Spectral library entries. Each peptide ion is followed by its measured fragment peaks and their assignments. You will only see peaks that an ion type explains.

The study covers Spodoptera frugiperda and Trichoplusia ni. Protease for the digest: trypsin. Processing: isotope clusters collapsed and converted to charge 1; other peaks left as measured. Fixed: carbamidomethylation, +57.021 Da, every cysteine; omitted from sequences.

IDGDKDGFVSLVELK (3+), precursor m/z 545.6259
120.081  23 = immonium F; 129.102  33 = y_1-H2O; 130.087  5 = y_1-NH3; 147.113  12 = y_1; 201.124  29 = a_2; 229.119  30 = b_2
260.197  34 = y_2; 342.204  9 = int LVE; 371.229  11 = y_3-H2O; 389.241  22 = y_3; 416.183  19 = b_8-NH3++; 429.232  8 = int SLVE
488.310  34 = y_4; 601.392  21 = y_5; 688.424  100 = y_6; 703.884  9 = y_13++; 787.494  7 = y_7; 848.385  72 = b_8
991.581  9 = y_9; 1106.620  35 = y_10; 1521.790  77 = y_14
Certainty: firm

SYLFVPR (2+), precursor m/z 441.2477
120.081  2 = immonium F; 136.076  11 = immonium Y; 158.093  1 = y_1-NH3; 175.119  5 = y_1; 223.108  100 = a_2; 233.165  5 = int LF-CO
249.160  3 = int YL-CO; 251.103  26 = b_2; 255.146  21 = y_2-NH3; 261.160  7 = int LF; 272.172  16 = y_2; 277.155  1 = int YL
354.214  2 = y_3-NH3; 364.187  4 = b_3; 371.241  19 = y_3; 518.309  80 = y_4; 631.394  99 = y_5; 794.459  2 = y_6
Certainty: firm

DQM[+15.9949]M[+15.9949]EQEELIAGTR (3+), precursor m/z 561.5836
175.120  5 = y_1; 199.181  29 = int LI-CO; 227.176  8 = int LI; 333.187  39 = y_3; 404.226  100 = y_4; 517.309  61 = y_5
630.395  36 = y_6; 667.207  11 = b_5; 759.437  18 = y_7; 795.264  6 = b_6; 888.466  9 = y_8; 1053.345  11 = b_8
Certainty: firm

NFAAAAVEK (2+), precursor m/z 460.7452
120.081  40 = immonium F; 129.102  9 = y_1-H2O; 130.086  6 = y_1-NH3; 143.081  2 = int AA; 147.113  15 = y_1; 191.118  5 = int FA-CO
214.118  14 = int AAA; 219.112  2 = int FA; 234.124  100 = a_2; 242.149  2 = int AAV; 245.093  8 = b_2-NH3; 258.145  14 = y_2-H2O
262.119  25 = b_2; 276.155  21 = y_2; 285.156  26 = int AAAA; 313.189  7 = int AAAV; 315.146  5 = b_3-H2O; 316.130  5 = b_3-NH3
333.156  12 = b_3; 375.224  16 = y_3; 446.262  18 = y_4; 517.298  29 = y_5; 588.336  64 = y_6; 659.373  93 = y_7
806.438  5 = y_8
Certainty: firm

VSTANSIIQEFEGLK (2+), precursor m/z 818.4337
130.086  3 = y_1-NH3; 145.098  4 = int TA-CO; 147.113  7 = y_1; 159.113  6 = a_2; 169.097  5 = b_2-H2O; 171.076  4 = int ST-H2O
173.092  5 = int TA; 186.087  3 = int AN; 187.108  8 = b_2; 189.087  3 = int ST; 202.082  3 = int NS; 242.149  4 = int IQ
258.107  5 = int QE; 269.125  3 = int TAN-H2O; 270.145  29 = b_3-H2O; 273.120  3 = int ANS; 287.135  3 = int TAN; 288.156  4 = b_3
315.166  5 = int NSI; 317.219  19 = y_3; 334.140  3 = int FEG; 341.183  11 = b_4-H2O; 371.192  5 = int IQE; 374.168  6 = int STAN
446.261  11 = y_4; 456.212  4 = b_5-NH3; 542.260  3 = b_6-H2O; 543.244  3 = b_6-NH3; 560.269  3 = b_6; 593.332  24 = y_5
722.373  25 = y_6; 832.425  6 = y_7-H2O; 833.405  19 = y_7-NH3; 850.432  44 = y_7; 945.500  3 = y_8-H2O; 963.516  100 = y_8
1076.599  38 = y_9; 1163.630  50 = y_10; 1259.667  3 = y_11-H2O; 1260.649  11 = y_11-NH3; 1277.674  32 = y_11; 1331.685  6 = y_12-NH3
1348.717  20 = y_12; 1449.758  9 = y_13
Certainty: firm